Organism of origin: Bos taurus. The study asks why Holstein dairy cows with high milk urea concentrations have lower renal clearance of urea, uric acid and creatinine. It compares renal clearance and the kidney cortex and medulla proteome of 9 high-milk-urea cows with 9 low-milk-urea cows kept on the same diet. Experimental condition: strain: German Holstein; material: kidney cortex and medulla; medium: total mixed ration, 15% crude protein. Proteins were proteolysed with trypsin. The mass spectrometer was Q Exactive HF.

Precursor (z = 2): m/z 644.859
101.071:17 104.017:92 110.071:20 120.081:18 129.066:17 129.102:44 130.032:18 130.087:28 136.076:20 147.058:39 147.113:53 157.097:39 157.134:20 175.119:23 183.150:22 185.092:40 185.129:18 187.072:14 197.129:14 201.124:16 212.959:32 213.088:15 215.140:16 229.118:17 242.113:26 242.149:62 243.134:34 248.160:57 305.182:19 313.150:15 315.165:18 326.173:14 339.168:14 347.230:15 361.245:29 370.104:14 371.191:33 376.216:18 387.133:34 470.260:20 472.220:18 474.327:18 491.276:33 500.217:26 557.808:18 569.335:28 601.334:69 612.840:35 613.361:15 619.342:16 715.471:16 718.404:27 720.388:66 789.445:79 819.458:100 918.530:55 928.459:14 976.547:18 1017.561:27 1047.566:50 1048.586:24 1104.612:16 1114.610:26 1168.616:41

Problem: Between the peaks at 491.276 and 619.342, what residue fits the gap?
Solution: A gap of 128.066 fits glutamine (Q), residue mass 128.059.

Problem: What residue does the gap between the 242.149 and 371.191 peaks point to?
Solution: Between the peaks lies a gap of 129.042, matching glutamine (Q) with deamidation, for which the residue mass is 129.043.

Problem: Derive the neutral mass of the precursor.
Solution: Evaluating 2 × (m/z − 1.00728) gives 1287.703 Da.

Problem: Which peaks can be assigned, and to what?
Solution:
147.113: y1
347.230: y3
491.276: y5
619.342: y6
720.388: y7
819.458: y8
918.530: y9
1047.566: y10
129.066: b2
242.149: b3
371.191: b4
470.260: b5
569.335: b6
129.102: y1-H2O
130.087: y1-NH3
601.334: y6-H2O
101.071: a2

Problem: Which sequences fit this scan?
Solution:
- GAIQ(deam)VVTQGSSLK, probability 99%

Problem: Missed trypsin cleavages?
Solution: Zero.

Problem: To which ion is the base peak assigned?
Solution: The ion y8 accounts for m/z 819.458: the last 8 residues (VTQGSSLK), charge 1+.

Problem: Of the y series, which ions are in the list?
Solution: y1, y3, y5, y6, y7, y8, y9 and y10.

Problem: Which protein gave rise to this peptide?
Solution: D-3-phosphoglycerate dehydrogenase (PHGDH, Q5EAD2), residues 352 to 364.